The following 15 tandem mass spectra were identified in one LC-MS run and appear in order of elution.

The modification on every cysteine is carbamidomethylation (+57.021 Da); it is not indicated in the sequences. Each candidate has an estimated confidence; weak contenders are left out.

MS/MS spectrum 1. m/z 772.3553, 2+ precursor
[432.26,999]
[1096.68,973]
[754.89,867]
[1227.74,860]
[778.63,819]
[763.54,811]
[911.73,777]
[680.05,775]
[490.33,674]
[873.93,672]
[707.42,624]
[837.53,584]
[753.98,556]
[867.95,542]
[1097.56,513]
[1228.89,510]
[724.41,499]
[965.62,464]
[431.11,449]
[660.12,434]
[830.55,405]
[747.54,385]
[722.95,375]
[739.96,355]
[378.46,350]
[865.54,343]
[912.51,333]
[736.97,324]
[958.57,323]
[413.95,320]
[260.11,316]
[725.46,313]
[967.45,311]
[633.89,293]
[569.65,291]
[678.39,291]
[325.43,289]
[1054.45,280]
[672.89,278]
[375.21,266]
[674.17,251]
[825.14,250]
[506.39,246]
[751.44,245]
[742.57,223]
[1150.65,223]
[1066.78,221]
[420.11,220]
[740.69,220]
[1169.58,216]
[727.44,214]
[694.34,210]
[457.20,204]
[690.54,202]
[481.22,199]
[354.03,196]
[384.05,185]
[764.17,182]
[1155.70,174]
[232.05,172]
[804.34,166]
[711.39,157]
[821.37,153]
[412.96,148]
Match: NAMMMQIYADVTR, 0.99
Calculated monoisotopic mass: 1542.6993 Da; Error: -2.1 ppm; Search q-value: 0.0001
Labelled peaks: y3 = 375.21, y4 = 490.33, y11 2+ = 680.05, b6 = 707.42, y6 = 724.41, precursor-H2O 2+ = 763.54, y7 = 837.53, y8 = 965.62, b9 = 1054.45, y9 = 1096.68, y9 isotope = 1097.56, b10 = 1169.58, y10 = 1227.74, y10 isotope = 1228.89

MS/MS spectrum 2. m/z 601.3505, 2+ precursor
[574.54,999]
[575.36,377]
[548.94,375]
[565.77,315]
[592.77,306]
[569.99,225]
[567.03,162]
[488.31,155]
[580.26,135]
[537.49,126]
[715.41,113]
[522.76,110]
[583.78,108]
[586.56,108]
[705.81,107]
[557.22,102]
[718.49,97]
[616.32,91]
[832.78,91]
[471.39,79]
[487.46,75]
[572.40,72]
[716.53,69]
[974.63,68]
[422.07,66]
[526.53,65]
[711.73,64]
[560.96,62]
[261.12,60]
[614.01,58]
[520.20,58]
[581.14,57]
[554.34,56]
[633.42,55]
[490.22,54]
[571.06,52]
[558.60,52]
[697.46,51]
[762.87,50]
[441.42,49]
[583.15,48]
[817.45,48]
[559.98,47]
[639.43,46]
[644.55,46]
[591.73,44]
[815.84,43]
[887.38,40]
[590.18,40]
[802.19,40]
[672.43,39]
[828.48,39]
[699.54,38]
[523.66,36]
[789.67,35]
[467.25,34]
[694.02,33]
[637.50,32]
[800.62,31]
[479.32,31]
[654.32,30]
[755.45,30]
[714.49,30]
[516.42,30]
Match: YPLIVKPTDR, 0.90
Calculated monoisotopic mass: 1200.6867 Da; Error: -0.2 ppm; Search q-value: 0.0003
Labelled peaks: b2 = 261.12, b4 = 487.46, y4 = 488.31, b5 = 586.56, precursor-H2O 2+ = 592.77, y5 = 616.32, b6 = 714.49, y6 = 715.41, y6 isotope = 716.53, y7 = 828.48

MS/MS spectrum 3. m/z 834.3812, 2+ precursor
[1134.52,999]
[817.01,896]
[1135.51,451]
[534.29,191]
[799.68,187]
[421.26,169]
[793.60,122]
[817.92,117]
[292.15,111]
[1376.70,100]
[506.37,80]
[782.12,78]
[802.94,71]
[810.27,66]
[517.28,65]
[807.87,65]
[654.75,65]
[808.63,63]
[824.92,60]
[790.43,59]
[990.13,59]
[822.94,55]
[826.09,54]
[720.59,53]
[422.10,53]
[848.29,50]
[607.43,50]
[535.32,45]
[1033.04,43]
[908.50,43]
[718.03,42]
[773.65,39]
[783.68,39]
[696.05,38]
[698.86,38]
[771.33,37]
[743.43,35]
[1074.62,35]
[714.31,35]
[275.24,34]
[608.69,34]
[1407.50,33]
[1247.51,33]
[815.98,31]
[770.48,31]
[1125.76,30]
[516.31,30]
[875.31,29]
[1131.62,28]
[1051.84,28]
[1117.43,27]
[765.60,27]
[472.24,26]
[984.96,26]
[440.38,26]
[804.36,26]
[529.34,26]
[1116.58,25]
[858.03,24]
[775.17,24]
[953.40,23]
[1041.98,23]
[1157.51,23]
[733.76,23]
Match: YQEIPEDGETPFSR, 0.99
Calculated monoisotopic mass: 1666.7475 Da; Error: +0.2 ppm; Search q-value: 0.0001
Labelled peaks: b2-NH3 = 275.24, b2 = 292.15, b3 = 421.26, b3 isotope = 422.10, b4-H2O = 516.31, b4-NH3 = 517.28, b4 = 534.29, b4 isotope = 535.32, y5 = 607.43, b6-NH3 = 743.43, y7 = 793.60, b7 = 875.31, y8 = 908.50, y10-H2O = 1116.58, y10 = 1134.52, y10 isotope = 1135.51, y12 = 1376.70

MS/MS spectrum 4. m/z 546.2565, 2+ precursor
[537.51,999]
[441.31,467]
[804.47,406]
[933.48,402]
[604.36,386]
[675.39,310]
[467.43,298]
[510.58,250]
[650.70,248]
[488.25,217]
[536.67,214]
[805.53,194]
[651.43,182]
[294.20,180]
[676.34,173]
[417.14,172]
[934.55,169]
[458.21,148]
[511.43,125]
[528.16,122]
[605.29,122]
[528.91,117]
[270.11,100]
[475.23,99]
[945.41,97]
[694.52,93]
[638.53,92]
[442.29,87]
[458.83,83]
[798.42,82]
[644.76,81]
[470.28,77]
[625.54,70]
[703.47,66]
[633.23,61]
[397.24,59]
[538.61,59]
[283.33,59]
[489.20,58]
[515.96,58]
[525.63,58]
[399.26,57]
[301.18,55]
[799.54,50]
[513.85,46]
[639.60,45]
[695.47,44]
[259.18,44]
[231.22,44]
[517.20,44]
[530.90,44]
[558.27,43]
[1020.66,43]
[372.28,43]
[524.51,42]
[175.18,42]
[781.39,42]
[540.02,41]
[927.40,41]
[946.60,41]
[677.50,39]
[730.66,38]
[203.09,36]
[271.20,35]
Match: ASEEAYFFK, 0.99
Calculated monoisotopic mass: 1090.4971 Da; Error: +1.2 ppm; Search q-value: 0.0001
Labelled peaks: b3-H2O = 270.11, y2 = 294.20, b4-H2O = 399.26, b4 = 417.14, y3 = 441.31, y3 isotope = 442.29, y7-H2O 2+ = 458.21, y7 2+ = 467.43, b5-H2O = 470.28, b5 = 488.25, b5 isotope = 489.20, precursor-H2O 2+ = 537.51, y4 = 604.36, y4 isotope = 605.29, b6-H2O = 633.23, b6 = 651.43, y5 = 675.39, y5 isotope = 676.34, b7 = 798.42, b7 isotope = 799.54, y6 = 804.47, y6 isotope = 805.53, b8-H2O = 927.40, y7 = 933.48, y7 isotope = 934.55, b8 = 945.41, b8 isotope = 946.60

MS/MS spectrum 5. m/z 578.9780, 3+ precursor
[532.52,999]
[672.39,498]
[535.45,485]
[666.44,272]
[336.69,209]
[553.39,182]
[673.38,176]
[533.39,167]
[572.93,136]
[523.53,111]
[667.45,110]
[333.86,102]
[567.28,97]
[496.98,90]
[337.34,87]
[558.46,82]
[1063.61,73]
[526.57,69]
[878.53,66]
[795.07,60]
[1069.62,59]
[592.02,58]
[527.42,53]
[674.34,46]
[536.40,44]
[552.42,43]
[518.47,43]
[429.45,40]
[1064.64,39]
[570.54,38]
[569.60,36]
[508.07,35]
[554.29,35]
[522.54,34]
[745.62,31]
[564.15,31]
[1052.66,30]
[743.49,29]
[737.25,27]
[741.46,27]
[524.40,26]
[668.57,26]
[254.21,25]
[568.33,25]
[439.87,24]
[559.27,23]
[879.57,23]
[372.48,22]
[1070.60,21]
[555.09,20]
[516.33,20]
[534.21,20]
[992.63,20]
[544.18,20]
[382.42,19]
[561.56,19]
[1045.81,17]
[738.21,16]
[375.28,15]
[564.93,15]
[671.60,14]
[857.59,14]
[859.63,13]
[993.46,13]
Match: RPWILPDNAPAEEVK, 0.99
Calculated monoisotopic mass: 1733.9101 Da; Error: +1.2 ppm; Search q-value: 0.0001
Labelled peaks: b2 = 254.21, b5 2+ = 333.86, y6 2+ = 336.69, y7 2+ = 372.48, y3 = 375.28, y8 2+ = 429.45, b7 2+ = 439.87, b8 2+ = 496.98, b9-H2O 2+ = 523.53, b9 2+ = 532.52, y10 2+ = 535.45, b4 = 553.39, b4 isotope = 554.29, y11 2+ = 592.02, b5 = 666.44, b5 isotope = 667.45, y6 = 672.39, y6 isotope = 673.38, y13 2+ = 741.46, y7 = 743.49, b14 2+ = 795.07, b7 = 878.53, b7 isotope = 879.57, b8 = 992.63, b8 isotope = 993.46, b9 = 1063.61, b9 isotope = 1064.64, y10 = 1069.62, y10 isotope = 1070.60

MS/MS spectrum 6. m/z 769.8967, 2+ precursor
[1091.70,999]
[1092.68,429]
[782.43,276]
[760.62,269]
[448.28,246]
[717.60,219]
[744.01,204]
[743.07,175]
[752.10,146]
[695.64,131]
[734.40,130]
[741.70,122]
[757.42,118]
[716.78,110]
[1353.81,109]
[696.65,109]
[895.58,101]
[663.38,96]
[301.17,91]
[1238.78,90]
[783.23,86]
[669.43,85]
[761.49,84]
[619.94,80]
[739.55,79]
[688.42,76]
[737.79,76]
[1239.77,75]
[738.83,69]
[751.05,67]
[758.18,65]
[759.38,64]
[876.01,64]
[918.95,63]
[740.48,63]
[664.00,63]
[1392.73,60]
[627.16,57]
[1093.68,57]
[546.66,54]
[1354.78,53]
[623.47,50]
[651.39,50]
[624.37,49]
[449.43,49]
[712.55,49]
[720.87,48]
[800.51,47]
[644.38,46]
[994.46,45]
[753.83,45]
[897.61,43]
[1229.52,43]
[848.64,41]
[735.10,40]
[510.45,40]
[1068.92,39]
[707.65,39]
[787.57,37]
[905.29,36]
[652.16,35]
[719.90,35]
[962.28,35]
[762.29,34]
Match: NADFPVLSANTVYK, 0.99
Calculated monoisotopic mass: 1537.7777 Da; Error: +0.8 ppm; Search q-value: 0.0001
Labelled peaks: b3 = 301.17, b4 = 448.28, b4 isotope = 449.43, y4 = 510.45, y11 2+ = 619.94, y5 = 624.37, b6 = 644.38, y6 = 695.64, b7-H2O = 739.55, b7 = 757.42, y7 = 782.43, y8 = 895.58, b9-H2O = 897.61, y10 = 1091.70, y10 isotope = 1092.68, y11 = 1238.78, y11 isotope = 1239.77, y12 = 1353.81, y12 isotope = 1354.78, b13 = 1392.73

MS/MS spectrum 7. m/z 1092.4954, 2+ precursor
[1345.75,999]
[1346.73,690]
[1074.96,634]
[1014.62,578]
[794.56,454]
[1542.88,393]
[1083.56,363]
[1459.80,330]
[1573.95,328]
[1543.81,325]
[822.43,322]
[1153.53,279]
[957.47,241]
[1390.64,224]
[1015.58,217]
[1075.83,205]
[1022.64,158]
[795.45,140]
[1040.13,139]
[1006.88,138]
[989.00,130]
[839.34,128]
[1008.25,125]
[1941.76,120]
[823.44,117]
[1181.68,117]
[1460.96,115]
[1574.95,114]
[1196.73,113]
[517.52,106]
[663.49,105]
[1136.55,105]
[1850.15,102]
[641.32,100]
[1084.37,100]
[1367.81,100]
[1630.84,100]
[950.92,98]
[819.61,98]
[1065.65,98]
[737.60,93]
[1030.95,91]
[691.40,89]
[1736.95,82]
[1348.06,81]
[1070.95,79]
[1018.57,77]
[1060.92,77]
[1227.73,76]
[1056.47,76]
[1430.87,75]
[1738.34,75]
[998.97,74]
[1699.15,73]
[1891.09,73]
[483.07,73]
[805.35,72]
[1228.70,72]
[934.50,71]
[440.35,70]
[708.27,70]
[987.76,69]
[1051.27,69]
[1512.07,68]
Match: IGNYYNNPSFGYGGYCLPK, 0.99
Calculated monoisotopic mass: 2182.9782 Da; Error: -0.9 ppm; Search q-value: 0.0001
Labelled peaks: y4 = 517.52, y5-NH3 = 663.49, b6-NH3 = 708.27, y6 = 737.60, y7 = 794.56, y7 isotope = 795.45, b7-NH3 = 822.43, b7-NH3 isotope = 823.44, b7 = 839.34, y16 2+ = 950.92, y8 = 957.47, y9 = 1014.62, y9 isotope = 1015.58, precursor-H2O 2+ = 1083.56, b10-NH3 = 1153.53, b11 = 1227.73, b11 isotope = 1228.70, y12 = 1345.75, y12 isotope = 1346.73, b12 = 1390.64, b13-NH3 = 1430.87, y13 = 1459.80, y13 isotope = 1460.96, y14 = 1573.95, y14 isotope = 1574.95, y15 = 1736.95

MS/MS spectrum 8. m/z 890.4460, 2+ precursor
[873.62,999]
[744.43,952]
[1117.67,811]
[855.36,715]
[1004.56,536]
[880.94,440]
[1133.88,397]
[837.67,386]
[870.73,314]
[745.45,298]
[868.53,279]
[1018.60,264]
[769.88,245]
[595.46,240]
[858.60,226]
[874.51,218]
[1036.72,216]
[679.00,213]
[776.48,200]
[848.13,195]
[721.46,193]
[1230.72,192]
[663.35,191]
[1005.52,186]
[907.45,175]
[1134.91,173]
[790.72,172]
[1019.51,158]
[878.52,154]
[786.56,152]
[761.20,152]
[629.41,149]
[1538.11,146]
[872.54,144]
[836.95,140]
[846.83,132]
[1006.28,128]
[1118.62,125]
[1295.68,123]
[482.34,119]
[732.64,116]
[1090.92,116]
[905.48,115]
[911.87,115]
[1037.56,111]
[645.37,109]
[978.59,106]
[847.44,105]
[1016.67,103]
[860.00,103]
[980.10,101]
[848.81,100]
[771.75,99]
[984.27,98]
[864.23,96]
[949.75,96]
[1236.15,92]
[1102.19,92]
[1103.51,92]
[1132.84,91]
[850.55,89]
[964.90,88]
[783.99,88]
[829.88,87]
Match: YSLDAILMEPSGTASPK, 0.90
Calculated monoisotopic mass: 1778.8761 Da; Error: +0.8 ppm; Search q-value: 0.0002
Labelled peaks: y7-H2O = 629.41, b6-H2O = 645.37, b6 = 663.35, y8 = 744.43, y8 isotope = 745.45, b7 = 776.48, y9 = 873.62, y9 isotope = 874.51, precursor-H2O 2+ = 880.94, b8 = 907.45, y10 = 1004.56, y10 isotope = 1005.52, b9-H2O = 1018.60, b9-H2O isotope = 1019.51, b9 = 1036.72, b9 isotope = 1037.56, y11 = 1117.67, y11 isotope = 1118.62, y12 = 1230.72

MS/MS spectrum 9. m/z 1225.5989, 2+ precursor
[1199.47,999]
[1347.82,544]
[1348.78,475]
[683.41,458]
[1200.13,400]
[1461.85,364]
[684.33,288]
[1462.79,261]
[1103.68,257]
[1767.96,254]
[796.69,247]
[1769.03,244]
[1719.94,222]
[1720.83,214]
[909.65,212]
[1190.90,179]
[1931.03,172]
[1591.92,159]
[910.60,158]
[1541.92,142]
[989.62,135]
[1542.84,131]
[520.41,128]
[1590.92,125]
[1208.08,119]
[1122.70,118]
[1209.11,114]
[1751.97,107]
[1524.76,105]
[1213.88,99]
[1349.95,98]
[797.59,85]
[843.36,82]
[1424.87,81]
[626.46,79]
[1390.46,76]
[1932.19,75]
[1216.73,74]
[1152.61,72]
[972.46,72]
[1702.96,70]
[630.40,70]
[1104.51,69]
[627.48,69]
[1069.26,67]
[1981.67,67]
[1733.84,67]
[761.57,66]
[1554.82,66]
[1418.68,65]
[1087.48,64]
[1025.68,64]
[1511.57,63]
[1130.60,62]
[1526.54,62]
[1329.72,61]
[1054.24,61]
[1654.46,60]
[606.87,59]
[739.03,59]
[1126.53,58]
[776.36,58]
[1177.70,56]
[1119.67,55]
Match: NVMEGSLEENPQNVLIYATSNK, 0.90
Calculated monoisotopic mass: 2449.1795 Da; Error: +1.5 ppm; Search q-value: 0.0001
Labelled peaks: y5 = 520.41, y6 = 683.41, b8-NH3 = 843.36, y8 = 909.65, y8 isotope = 910.60, b9-NH3 = 972.46, b9 = 989.62, b10 = 1103.68, b10 isotope = 1104.51, y10 = 1122.70, precursor-H2O 2+ = 1216.73, y12-H2O = 1329.72, y12 = 1347.82, y12 isotope = 1348.78, y13 = 1461.85, y13 isotope = 1462.79, b14-NH3 = 1524.76, b14 = 1541.92, b14 isotope = 1542.84, y14 = 1590.92, y15-NH3 = 1702.96, y15 = 1719.94, y15 isotope = 1720.83, b16 = 1767.96, b16 isotope = 1769.03, b17 = 1931.03, b17 isotope = 1932.19

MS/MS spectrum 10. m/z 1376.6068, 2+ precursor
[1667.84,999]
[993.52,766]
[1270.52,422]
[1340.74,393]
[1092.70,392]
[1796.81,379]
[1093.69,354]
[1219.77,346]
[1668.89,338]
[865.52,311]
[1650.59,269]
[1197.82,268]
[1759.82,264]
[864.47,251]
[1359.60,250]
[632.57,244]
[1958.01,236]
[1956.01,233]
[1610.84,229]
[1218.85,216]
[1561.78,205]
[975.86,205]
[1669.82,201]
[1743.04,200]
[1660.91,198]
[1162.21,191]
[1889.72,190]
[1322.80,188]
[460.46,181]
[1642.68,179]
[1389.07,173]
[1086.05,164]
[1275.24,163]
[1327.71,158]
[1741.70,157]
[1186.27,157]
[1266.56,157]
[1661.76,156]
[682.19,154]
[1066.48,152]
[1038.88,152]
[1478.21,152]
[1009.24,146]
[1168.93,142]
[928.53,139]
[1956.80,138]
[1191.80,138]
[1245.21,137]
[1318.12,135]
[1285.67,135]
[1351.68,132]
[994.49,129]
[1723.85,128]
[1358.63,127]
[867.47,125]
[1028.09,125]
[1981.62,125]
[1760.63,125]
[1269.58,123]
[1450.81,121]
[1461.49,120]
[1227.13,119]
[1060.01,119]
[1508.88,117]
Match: TLTTCGYCGAGCQMVVETMGDTIVK, 0.99
Calculated monoisotopic mass: 2751.2046 Da; Error: -2.0 ppm; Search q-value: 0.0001
Labelled peaks: y4 = 460.46, y6 = 632.57, y8 = 864.47, y9 = 993.52, y9 isotope = 994.49, y19 2+ = 1060.01, y10 = 1092.70, y21 2+ = 1168.93, y11 = 1191.80, y23 2+ = 1269.58, y12 = 1322.80, y13 = 1450.81, b14 = 1561.78, y14 = 1610.84, b15-H2O = 1642.68, b15 = 1660.91, b15 isotope = 1661.76, y15 = 1667.84, y15 isotope = 1668.89, b16-H2O = 1741.70, b16 = 1759.82, b16 isotope = 1760.63, y18 = 1956.01

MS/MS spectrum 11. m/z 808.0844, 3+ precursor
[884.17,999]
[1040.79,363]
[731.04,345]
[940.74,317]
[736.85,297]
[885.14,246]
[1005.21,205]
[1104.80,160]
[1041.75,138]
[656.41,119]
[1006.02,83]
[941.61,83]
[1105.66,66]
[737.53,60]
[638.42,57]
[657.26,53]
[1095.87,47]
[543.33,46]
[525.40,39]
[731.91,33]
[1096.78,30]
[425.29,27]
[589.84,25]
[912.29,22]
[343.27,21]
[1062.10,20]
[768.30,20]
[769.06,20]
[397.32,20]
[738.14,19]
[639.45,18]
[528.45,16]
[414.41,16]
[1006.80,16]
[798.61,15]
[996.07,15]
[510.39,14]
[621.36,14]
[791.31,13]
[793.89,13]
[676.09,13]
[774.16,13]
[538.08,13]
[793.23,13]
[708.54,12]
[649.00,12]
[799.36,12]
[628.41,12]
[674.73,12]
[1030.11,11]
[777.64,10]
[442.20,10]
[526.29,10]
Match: TLQAEIPELMNVEIGSQIHSGR, 0.90
Calculated monoisotopic mass: 2421.2322 Da; Error: -0.3 ppm; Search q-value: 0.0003
Labelled peaks: b3 = 343.27, b5-H2O = 525.40, b5-H2O isotope = 526.29, b5 = 543.33, y16 3+ = 589.84, b6-H2O = 638.42, b6-H2O isotope = 639.45, b6 = 656.41, b6 isotope = 657.26, y20 3+ = 736.85, y16 2+ = 884.17, y17 2+ = 940.74, y18 2+ = 1005.21, y19 2+ = 1040.79, y20 2+ = 1104.80

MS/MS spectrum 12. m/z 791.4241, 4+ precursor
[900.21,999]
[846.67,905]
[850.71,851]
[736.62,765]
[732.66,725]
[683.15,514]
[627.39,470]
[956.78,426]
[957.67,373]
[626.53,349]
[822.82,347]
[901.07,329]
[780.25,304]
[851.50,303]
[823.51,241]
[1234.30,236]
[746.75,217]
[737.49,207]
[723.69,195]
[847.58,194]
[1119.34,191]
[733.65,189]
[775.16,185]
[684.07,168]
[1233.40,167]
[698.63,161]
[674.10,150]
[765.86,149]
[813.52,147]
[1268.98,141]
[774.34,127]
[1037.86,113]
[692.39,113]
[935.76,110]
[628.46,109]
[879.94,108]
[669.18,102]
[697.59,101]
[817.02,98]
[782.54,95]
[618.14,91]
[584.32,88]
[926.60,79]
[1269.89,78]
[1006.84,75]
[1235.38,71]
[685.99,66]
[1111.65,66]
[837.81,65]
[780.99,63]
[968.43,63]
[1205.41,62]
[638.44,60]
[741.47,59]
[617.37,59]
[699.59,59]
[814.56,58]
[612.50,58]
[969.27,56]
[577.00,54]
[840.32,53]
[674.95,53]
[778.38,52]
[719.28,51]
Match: RTGLVGIGDGPEVLVLDPERFEDAPGIVNK, 0.99
Calculated monoisotopic mass: 3161.6721 Da; Error: -1.5 ppm; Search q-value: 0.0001
Labelled peaks: b12 2+ = 577.00, b6 = 584.32, b13 2+ = 626.53, y6 = 627.39, y6 isotope = 628.46, b14 2+ = 683.15, b20 3+ = 692.39, b7 = 697.59, y7 = 698.63, y7 isotope = 699.59, b15 2+ = 732.66, y20 3+ = 746.75, y8 = 813.52, y8 isotope = 814.56, y23 3+ or b23 3+ = 822.82, b17 2+ = 846.67, y15 2+ = 850.71, y16 2+ = 900.21, b10 = 926.60, y17 2+ = 956.78, b20 2+ = 1037.86, y20 2+ = 1119.34, y22 2+ = 1205.41, b24 2+ = 1268.98

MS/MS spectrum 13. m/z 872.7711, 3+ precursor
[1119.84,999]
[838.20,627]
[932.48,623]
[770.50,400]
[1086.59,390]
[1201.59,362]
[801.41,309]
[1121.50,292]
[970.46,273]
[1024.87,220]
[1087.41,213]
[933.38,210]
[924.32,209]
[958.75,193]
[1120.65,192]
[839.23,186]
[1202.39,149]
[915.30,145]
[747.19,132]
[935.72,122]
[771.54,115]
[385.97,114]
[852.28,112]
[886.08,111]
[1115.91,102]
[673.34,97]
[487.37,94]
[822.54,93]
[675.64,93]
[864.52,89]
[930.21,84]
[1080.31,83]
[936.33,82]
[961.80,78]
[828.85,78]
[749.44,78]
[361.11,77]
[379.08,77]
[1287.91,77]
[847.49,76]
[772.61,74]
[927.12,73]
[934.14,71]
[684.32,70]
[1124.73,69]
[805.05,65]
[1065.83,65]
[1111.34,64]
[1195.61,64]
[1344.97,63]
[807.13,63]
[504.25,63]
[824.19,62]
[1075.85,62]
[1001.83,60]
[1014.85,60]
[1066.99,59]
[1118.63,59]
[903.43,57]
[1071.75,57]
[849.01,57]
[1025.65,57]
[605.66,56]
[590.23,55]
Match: NTYPIIEELKGDIDNMPSVTGPGR, 0.90
Calculated monoisotopic mass: 2615.2901 Da; Error: +0.5 ppm; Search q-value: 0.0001
Labelled peaks: b3-H2O = 361.11, b3 = 379.08, y8 2+ or y4 = 385.97, y5 = 487.37, y7 = 673.34, b6-H2O = 684.32, y8 = 770.50, y8 isotope = 771.54, b14 2+ = 801.41, b16-H2O 2+ or b16-NH3 2+ = 915.30, b16 2+ = 924.32, a8 = 932.48, b19 2+ = 1065.83, b20 2+ = 1115.91, y21 2+ = 1119.84, b10 = 1201.59, b10 isotope = 1202.39

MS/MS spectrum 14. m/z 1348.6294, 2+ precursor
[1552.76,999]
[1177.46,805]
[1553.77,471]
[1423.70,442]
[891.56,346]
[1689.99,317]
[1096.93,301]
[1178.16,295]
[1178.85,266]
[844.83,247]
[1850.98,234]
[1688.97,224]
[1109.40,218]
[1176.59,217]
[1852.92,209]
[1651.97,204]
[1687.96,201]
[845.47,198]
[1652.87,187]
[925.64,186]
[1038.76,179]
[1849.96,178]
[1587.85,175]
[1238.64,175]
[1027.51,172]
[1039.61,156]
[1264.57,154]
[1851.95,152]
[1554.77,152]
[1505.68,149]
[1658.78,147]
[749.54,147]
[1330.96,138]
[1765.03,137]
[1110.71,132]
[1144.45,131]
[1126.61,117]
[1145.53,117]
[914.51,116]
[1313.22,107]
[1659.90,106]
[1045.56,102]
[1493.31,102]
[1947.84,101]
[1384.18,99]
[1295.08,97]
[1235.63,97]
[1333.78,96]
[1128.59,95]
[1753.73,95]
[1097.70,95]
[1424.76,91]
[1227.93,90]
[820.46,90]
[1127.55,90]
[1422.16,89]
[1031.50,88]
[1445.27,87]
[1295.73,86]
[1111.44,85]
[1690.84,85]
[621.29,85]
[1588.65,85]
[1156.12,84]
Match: AGLTIDDMDLVEANEAFAAQSCAVGK, 0.99
Calculated monoisotopic mass: 2695.2469 Da; Error: -1.0 ppm; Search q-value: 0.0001
Labelled peaks: y6 = 621.29, y7 = 749.54, y8 = 820.46, y9 = 891.56, b9-H2O = 914.51, b10-H2O = 1027.51, b10 = 1045.56, b11-H2O = 1126.61, b11-H2O isotope = 1127.55, y22 2+ = 1177.46, y12 = 1238.64, y25 2+ = 1313.22, y14 = 1423.70, y14 isotope = 1424.76, y15 = 1552.76, y15 isotope = 1553.77, b15 = 1587.85, y16 = 1651.97, y16 isotope = 1652.87, b16 = 1658.78, b16 isotope = 1659.90, y17 = 1765.03, b19 = 1947.84

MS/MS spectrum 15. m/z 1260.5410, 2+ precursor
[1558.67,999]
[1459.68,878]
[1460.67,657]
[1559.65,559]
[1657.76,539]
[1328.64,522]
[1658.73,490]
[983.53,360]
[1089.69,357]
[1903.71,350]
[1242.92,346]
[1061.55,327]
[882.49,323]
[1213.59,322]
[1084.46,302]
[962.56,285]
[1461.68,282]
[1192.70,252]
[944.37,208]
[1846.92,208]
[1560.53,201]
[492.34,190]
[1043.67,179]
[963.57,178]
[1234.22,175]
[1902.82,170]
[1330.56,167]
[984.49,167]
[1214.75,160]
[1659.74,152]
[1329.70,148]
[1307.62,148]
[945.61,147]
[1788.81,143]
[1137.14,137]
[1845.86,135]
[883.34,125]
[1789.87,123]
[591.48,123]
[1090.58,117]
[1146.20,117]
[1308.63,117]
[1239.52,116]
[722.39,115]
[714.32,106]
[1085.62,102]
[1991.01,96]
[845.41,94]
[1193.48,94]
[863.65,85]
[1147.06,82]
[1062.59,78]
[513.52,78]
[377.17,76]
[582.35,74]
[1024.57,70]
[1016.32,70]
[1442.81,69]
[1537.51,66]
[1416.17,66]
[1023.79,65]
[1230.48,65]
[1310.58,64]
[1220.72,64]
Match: TGAIMGSGGMVVMDETTCMVDMAR, 0.99
Calculated monoisotopic mass: 2519.0657 Da; Error: +0.7 ppm; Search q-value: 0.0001
Labelled peaks: y3 = 377.17, y4 = 492.34, b6-H2O = 513.52, y5 = 591.48, b9-H2O = 714.32, y6 = 722.39, b10-H2O = 845.41, b10 = 863.65, y7 = 882.49, y7 isotope = 883.34, b11 = 962.56, b11 isotope = 963.57, y8 = 983.53, y8 isotope = 984.49, b12-H2O = 1043.67, b12 = 1061.55, b12 isotope = 1062.59, y9 = 1084.46, y9 isotope = 1085.62, y20 2+ = 1089.69, y21-H2O 2+ = 1137.14, y21 2+ = 1146.20, b13 = 1192.70, y10 = 1213.59, y10 isotope = 1214.75, b14 = 1307.62, b14 isotope = 1308.63, y11-H2O = 1310.58, y11 = 1328.64, y11 isotope = 1329.70, y12-NH3 = 1442.81, y12 = 1459.68, y12 isotope = 1460.67, y13 = 1558.67, y13 isotope = 1559.65, y14 = 1657.76, y14 isotope = 1658.73, y15 = 1788.81, y15 isotope = 1789.87, y16 = 1845.86, y17 = 1902.82

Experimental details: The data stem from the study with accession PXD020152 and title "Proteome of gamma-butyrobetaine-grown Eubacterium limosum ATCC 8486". The sample is from Eubacterium limosum. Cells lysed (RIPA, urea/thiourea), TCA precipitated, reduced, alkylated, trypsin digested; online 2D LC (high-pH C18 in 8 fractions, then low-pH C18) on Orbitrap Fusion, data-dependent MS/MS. The digestion used trypsin. MS instrument: Orbitrap Fusion. Fragment masses are of low resolution, good to about 0.5 m/z.